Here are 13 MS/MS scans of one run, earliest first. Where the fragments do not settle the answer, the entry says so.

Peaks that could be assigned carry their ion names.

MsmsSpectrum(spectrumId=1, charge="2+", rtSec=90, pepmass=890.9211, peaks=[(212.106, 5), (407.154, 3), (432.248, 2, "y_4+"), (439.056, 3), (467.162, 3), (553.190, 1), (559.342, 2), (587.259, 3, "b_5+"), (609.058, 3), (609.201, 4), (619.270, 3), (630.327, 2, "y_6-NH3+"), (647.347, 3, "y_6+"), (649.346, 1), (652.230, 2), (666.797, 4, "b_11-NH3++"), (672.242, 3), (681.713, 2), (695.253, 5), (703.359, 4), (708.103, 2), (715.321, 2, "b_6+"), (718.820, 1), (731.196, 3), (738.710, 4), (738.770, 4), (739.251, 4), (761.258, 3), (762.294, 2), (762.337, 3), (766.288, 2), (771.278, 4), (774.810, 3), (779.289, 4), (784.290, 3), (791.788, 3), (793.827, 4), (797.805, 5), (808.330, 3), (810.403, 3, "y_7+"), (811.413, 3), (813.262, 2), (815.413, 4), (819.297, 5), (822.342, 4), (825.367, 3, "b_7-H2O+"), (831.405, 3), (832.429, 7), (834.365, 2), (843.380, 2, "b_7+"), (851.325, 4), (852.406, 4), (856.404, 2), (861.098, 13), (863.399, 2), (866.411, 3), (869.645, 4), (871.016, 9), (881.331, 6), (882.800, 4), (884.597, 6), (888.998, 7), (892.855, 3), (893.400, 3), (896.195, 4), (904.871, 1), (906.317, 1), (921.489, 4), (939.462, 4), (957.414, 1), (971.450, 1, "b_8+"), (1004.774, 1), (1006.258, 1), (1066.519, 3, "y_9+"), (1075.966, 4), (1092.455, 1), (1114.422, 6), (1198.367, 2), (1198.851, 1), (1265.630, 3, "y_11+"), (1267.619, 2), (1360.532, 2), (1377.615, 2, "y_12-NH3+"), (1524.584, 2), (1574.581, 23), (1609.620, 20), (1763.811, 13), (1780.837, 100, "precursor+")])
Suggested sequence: EKEEAQQQYSQAVSR (90%)
Theoretical neutral mass: 1779.8388 Da
Explained intensity: 31%

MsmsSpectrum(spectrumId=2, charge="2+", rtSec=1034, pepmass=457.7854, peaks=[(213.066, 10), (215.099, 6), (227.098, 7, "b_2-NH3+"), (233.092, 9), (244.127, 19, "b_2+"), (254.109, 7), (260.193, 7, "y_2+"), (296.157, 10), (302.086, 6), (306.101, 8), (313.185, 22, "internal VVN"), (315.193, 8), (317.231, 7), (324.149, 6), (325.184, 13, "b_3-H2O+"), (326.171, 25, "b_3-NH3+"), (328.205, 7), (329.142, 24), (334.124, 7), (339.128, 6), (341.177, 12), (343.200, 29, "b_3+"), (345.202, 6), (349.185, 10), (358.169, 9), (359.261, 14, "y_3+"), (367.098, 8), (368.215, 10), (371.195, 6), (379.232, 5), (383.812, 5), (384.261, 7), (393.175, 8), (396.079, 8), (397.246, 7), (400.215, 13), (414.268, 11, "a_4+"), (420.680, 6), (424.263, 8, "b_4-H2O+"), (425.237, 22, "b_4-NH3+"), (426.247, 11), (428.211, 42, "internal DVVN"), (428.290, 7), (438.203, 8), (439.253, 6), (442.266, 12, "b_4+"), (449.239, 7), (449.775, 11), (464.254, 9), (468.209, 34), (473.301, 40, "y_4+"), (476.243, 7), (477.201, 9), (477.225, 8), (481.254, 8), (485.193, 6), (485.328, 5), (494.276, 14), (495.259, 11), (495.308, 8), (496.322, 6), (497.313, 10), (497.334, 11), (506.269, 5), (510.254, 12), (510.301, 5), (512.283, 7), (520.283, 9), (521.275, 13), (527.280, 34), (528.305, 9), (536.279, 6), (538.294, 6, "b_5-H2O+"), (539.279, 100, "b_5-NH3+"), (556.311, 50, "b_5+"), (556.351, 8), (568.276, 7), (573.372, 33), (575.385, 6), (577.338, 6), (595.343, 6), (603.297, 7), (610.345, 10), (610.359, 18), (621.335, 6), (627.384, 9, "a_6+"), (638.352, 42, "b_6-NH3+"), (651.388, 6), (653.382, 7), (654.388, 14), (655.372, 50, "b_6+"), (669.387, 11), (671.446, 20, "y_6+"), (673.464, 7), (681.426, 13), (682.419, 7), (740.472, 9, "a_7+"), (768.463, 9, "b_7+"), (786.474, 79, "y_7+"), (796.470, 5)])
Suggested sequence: KDVVNVLK (99%)
Theoretical neutral mass: 913.5597 Da
Explained intensity: 47%

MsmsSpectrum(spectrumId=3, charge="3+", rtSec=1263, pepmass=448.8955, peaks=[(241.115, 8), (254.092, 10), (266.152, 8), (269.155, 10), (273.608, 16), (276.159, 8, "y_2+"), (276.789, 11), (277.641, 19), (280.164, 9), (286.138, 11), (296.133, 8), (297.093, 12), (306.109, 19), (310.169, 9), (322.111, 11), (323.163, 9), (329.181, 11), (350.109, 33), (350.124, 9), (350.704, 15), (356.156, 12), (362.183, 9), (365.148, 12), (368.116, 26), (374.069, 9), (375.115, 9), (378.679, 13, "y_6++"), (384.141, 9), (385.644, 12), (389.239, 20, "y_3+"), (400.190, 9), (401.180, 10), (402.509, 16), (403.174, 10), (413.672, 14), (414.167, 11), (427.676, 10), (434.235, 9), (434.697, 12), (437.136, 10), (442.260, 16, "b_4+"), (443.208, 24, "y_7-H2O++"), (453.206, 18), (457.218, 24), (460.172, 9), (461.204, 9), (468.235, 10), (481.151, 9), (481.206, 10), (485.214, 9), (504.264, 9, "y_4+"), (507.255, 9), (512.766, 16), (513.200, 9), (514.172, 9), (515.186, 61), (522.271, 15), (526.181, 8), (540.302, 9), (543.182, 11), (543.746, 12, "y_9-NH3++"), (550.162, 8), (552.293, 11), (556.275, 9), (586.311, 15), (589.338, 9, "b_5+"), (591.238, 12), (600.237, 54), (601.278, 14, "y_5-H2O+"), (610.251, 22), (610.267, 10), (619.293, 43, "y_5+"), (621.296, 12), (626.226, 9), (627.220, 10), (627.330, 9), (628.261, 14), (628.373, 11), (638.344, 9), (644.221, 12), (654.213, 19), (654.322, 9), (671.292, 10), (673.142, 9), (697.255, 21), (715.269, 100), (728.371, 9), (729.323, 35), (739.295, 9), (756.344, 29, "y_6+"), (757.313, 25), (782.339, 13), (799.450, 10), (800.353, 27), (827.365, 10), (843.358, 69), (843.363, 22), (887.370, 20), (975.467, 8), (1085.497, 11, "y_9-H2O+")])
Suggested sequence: IKAEFHDDIEK (45%); or LKAEFHDDIEK (45%)
I/L variants: identical fragment masses.

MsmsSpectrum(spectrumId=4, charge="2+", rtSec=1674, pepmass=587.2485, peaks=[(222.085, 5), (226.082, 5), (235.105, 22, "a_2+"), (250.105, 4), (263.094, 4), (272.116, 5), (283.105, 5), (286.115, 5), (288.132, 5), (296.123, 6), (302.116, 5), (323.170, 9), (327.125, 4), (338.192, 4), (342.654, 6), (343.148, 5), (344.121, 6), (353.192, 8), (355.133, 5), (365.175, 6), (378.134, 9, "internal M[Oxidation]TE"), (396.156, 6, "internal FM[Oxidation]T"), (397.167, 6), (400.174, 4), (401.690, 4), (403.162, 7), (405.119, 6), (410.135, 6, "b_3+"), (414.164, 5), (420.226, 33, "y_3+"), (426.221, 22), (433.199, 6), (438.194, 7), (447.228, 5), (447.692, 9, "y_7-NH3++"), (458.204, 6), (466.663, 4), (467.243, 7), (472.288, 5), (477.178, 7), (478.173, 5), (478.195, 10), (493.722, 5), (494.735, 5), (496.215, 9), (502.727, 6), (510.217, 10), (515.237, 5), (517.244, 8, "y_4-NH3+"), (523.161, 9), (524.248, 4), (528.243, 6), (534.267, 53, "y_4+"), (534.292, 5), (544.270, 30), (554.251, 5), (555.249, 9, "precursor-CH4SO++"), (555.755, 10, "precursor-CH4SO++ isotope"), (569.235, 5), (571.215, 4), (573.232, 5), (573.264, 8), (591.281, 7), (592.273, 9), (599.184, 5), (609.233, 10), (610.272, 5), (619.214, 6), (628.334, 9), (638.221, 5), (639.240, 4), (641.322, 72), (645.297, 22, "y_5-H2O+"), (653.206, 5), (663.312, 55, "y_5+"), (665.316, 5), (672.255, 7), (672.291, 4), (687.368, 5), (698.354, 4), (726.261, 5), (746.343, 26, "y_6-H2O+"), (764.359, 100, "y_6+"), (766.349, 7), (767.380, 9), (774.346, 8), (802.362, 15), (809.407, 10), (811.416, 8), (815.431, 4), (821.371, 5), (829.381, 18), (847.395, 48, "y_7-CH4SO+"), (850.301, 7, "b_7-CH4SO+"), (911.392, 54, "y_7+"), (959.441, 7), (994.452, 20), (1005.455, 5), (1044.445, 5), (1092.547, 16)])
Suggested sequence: DFM[Oxidation]TENC[Carbamidomethyl]LK (99%)
Theoretical neutral mass: 1172.4842 Da
Explained intensity: 43%

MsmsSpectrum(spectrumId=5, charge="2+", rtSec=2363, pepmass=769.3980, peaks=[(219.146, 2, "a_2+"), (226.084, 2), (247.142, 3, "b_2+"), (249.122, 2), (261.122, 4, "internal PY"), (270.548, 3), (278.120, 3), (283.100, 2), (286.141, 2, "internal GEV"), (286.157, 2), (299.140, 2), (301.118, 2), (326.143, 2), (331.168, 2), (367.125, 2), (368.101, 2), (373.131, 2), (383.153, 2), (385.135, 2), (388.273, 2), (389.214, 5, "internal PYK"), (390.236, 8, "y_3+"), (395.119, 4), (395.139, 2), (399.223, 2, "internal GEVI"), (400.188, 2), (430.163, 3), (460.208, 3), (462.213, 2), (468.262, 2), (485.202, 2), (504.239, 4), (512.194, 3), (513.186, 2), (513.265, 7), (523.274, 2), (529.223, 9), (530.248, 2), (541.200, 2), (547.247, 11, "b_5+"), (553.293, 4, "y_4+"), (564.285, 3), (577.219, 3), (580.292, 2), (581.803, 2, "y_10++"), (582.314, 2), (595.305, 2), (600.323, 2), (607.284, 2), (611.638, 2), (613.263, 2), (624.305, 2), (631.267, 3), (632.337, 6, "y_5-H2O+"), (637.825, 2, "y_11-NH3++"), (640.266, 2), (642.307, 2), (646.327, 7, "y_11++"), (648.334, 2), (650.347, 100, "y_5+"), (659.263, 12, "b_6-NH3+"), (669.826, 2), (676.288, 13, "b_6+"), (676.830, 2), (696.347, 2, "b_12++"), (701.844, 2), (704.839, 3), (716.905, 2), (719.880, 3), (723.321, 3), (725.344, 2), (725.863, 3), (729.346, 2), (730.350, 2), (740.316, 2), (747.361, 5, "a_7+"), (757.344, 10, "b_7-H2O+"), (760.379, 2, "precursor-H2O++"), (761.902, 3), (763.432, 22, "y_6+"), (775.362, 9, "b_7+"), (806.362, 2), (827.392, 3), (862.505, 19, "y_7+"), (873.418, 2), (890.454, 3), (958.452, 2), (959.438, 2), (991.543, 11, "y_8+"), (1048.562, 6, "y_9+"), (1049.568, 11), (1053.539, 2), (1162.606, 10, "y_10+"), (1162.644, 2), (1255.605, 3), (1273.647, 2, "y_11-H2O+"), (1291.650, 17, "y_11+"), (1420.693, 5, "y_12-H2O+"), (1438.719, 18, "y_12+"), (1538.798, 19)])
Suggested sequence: VFENGEVIPYKDK (99%)
Theoretical neutral mass: 1536.7824 Da
Explained intensity: 62%

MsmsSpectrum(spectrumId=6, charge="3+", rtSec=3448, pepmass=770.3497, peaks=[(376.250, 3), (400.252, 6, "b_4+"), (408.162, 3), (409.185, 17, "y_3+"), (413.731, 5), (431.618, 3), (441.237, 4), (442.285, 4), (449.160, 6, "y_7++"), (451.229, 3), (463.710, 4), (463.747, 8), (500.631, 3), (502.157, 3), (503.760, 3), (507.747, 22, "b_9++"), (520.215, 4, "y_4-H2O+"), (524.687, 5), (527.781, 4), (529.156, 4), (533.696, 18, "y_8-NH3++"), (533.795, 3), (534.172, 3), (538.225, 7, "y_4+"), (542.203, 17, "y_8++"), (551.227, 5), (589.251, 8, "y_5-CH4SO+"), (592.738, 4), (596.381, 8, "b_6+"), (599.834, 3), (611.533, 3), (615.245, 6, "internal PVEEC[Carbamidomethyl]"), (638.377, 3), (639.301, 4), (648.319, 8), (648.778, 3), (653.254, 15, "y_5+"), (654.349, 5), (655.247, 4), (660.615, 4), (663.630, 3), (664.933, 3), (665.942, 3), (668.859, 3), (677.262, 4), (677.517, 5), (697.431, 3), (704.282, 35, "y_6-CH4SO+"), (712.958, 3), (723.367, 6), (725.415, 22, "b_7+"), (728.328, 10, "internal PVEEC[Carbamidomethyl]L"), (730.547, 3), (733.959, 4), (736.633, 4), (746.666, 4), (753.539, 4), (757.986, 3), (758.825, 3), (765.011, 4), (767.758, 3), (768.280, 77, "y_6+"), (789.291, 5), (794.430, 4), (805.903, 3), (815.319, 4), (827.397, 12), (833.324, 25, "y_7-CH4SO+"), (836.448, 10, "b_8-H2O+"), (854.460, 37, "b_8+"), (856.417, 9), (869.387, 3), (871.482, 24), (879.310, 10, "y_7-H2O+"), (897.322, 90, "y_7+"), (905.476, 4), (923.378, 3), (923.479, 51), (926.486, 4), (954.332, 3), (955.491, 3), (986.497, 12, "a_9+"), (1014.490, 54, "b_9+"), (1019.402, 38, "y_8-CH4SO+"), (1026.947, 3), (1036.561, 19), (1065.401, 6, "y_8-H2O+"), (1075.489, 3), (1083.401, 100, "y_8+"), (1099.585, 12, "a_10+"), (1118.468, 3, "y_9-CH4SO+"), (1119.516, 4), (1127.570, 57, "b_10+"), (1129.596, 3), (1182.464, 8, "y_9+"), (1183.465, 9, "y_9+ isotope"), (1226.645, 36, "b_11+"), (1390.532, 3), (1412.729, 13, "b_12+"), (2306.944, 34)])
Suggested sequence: SLAKPVEEC[Carbamidomethyl]LVWEDDESM[Oxidation]R (99%)
Theoretical neutral mass: 2308.0351 Da
Explained intensity: 68%

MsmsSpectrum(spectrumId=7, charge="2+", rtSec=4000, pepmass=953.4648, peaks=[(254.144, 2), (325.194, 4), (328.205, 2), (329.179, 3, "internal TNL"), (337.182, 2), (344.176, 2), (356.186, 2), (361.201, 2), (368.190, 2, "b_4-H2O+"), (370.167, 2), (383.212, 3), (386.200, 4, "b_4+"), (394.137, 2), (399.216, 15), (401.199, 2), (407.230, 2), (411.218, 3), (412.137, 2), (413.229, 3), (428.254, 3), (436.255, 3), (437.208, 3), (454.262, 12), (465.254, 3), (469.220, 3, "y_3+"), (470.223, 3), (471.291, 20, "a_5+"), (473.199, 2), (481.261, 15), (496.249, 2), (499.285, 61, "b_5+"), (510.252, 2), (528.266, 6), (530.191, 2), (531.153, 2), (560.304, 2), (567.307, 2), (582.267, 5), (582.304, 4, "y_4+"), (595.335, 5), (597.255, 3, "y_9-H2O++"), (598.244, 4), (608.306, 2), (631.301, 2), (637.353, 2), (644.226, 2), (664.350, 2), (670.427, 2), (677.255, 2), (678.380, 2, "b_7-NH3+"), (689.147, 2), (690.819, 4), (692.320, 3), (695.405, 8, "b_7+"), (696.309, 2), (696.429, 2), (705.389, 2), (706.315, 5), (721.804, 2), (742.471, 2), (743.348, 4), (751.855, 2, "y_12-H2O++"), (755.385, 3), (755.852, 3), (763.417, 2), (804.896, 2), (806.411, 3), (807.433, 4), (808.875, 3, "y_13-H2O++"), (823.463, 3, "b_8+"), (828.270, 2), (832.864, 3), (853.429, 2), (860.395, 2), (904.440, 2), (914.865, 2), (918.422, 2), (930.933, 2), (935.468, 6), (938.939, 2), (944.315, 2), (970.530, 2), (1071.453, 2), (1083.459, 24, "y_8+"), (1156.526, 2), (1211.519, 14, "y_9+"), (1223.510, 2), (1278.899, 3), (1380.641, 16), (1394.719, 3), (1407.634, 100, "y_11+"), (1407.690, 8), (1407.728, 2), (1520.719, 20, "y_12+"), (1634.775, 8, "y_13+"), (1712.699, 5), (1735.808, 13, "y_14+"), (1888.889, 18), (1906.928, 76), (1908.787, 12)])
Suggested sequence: VATNLPVQEPDC[Carbamidomethyl]LMYR (99%)
Theoretical neutral mass: 1904.9125 Da
Explained intensity: 45%

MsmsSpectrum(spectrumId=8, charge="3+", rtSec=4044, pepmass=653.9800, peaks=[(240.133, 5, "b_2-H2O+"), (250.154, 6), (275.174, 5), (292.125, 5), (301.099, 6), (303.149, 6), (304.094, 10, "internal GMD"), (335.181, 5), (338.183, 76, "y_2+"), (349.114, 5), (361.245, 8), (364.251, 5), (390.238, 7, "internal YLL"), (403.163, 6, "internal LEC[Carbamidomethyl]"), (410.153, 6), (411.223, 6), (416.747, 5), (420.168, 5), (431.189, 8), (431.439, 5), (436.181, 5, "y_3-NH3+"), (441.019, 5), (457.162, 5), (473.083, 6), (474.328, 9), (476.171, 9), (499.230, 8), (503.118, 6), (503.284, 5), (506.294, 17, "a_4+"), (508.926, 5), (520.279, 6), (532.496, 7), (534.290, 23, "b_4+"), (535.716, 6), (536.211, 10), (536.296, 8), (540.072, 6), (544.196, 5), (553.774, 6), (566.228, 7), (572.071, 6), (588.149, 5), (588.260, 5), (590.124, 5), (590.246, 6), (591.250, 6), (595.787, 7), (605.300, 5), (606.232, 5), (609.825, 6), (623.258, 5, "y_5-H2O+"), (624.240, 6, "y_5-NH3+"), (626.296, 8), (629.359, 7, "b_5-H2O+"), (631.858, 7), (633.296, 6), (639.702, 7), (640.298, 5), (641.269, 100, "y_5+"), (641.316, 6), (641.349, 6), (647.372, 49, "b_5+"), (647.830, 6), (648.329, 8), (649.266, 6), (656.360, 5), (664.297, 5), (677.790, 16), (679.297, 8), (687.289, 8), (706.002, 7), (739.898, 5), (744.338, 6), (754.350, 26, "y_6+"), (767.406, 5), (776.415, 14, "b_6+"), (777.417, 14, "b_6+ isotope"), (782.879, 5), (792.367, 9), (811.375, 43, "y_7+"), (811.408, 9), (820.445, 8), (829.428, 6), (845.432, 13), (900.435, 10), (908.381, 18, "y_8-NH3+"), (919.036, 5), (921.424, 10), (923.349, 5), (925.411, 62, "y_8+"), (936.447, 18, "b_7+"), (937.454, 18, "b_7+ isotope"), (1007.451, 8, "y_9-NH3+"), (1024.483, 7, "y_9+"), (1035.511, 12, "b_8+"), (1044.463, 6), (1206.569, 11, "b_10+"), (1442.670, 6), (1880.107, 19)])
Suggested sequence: KEYLLEC[Carbamidomethyl]VNGIGMDYR (99%)
Theoretical neutral mass: 1958.9230 Da
Explained intensity: 53%

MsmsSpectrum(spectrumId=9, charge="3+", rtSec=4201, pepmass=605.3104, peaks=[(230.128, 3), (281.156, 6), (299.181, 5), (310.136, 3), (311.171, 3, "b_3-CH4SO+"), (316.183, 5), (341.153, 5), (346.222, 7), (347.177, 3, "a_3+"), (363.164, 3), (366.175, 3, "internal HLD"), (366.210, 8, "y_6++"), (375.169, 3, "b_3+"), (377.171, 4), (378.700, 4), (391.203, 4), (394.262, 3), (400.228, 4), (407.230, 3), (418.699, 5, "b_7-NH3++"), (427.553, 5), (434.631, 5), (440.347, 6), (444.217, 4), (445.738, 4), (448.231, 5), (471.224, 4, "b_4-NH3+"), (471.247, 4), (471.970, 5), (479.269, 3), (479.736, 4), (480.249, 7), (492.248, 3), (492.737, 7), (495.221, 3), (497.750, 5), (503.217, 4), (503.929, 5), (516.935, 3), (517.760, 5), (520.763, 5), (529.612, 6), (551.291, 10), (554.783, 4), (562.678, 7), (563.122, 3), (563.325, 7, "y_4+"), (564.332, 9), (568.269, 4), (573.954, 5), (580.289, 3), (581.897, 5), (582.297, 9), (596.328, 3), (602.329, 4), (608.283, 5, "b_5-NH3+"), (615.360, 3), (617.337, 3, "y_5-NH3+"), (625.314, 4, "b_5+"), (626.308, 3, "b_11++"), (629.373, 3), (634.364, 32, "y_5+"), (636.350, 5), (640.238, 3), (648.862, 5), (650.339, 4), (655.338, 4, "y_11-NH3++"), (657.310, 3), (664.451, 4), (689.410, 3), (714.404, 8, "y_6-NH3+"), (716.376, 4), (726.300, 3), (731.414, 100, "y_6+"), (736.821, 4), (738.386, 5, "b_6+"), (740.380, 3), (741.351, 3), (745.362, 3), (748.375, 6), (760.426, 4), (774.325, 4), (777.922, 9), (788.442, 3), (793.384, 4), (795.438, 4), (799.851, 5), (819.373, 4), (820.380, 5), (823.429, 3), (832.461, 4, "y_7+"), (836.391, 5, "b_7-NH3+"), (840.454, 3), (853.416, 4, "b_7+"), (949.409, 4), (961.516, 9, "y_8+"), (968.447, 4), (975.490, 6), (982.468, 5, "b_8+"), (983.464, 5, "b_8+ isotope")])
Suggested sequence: NM[Oxidation]LLHLDETPAQFIR (99%)
Theoretical neutral mass: 1812.9193 Da
Explained intensity: 40%

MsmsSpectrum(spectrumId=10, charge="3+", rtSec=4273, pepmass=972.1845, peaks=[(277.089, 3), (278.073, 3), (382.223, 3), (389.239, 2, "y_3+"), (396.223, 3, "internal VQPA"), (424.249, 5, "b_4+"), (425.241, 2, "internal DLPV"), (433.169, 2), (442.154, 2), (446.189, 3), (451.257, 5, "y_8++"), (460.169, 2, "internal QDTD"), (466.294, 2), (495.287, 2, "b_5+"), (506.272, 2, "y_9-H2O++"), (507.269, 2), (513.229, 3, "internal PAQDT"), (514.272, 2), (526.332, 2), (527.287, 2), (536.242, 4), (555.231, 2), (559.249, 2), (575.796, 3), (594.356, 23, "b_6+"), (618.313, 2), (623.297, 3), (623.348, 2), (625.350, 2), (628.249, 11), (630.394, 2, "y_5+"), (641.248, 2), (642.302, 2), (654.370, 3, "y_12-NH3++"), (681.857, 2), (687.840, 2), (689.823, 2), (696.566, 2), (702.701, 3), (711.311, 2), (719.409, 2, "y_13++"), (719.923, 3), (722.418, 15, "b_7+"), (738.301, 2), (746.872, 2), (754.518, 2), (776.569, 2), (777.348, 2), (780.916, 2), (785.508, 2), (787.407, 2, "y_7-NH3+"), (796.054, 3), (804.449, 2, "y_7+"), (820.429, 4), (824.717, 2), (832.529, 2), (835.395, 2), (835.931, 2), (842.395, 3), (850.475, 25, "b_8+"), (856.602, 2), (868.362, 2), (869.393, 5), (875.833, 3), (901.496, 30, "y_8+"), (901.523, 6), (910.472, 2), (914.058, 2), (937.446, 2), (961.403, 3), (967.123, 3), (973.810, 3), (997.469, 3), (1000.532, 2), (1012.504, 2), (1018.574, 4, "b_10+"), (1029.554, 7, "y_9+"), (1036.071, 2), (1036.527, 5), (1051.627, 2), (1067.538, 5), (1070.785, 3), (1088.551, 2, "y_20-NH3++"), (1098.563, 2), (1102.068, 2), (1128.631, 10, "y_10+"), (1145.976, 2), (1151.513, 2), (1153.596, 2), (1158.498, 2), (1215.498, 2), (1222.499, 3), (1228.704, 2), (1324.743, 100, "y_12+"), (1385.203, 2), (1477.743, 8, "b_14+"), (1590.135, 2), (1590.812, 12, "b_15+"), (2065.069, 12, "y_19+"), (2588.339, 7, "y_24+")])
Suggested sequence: VVQPAVQQPAQDTDLPVVQPSSQLIEK (99%)
Theoretical neutral mass: 2913.5448 Da
Explained intensity: 61%

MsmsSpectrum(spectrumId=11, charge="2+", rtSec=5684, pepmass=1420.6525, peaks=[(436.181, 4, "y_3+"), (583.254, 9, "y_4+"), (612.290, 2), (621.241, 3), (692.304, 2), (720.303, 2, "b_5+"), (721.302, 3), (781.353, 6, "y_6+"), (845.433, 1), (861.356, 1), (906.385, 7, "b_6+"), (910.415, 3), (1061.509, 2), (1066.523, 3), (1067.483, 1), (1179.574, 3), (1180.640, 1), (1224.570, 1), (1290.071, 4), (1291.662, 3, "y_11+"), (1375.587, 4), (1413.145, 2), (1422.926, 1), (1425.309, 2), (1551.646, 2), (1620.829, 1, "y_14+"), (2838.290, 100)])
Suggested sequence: VYMYYWPGC[Carbamidomethyl]EVTILGVQPTFC[Carbamidomethyl]EK (90%)
Theoretical neutral mass: 2839.3060 Da
Explained intensity: 19%

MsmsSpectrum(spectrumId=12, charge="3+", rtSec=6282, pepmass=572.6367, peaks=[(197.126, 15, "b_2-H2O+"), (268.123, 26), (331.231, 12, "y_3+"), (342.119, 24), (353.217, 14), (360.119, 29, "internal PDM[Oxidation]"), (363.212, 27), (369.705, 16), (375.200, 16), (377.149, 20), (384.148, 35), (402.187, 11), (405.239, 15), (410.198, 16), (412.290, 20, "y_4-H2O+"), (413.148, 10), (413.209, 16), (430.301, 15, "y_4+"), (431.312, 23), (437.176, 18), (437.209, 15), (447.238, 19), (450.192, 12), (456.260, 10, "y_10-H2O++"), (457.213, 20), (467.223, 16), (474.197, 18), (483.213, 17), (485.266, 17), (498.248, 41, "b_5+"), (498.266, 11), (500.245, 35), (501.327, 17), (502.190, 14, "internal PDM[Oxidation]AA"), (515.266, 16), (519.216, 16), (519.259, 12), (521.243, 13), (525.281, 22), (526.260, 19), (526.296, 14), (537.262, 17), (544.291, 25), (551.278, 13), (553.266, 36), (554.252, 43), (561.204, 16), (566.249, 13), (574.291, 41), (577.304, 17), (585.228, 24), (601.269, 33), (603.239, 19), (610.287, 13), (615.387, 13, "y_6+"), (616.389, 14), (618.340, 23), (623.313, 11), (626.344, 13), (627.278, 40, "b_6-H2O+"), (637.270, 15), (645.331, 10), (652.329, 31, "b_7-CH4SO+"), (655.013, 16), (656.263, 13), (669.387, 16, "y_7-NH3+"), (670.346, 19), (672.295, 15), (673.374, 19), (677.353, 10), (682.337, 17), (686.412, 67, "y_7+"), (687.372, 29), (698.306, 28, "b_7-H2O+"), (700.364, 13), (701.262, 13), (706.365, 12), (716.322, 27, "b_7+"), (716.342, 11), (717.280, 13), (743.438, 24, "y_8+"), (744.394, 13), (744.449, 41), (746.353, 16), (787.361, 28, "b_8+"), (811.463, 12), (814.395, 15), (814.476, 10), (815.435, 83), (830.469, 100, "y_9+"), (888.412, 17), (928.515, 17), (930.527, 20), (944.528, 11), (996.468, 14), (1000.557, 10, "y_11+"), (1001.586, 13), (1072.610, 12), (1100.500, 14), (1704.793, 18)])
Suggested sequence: ITAPDM[Oxidation]AAVSGAANVAIK (99%)
Theoretical neutral mass: 1714.8924 Da
Explained intensity: 26%

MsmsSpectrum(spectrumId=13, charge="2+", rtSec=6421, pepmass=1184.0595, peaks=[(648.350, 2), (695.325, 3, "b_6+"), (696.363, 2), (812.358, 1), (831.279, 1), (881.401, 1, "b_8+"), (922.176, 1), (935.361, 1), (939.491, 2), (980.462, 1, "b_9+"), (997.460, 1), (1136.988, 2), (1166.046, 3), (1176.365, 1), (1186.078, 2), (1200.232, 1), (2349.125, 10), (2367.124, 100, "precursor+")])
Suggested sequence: ELHSEVDAVFSYEGHLYMIK (60%)

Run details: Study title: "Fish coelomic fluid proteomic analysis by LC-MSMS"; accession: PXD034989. Proteolytic enzyme: trypsin. Note that the instrument was timsTOF Pro.